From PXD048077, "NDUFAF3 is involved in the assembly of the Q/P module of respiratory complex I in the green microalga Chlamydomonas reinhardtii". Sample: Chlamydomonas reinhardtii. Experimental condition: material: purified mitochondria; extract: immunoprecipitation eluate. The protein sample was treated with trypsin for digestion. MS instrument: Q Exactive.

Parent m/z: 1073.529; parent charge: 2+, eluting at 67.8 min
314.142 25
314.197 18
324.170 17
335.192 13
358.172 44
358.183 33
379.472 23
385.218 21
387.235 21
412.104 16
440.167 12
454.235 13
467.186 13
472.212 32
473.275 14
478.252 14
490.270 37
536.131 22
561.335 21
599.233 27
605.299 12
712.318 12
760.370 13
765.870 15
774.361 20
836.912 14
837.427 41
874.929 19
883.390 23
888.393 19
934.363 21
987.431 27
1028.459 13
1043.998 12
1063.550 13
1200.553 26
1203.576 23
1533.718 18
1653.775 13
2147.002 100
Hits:
1) NVVYLPNTGNMLMQVNPNQ | 60%
Interpreted peaks: 358.172 = y(3), 472.212 = y(4), 1203.576 = b(11), 1653.775 = y(15)-NH3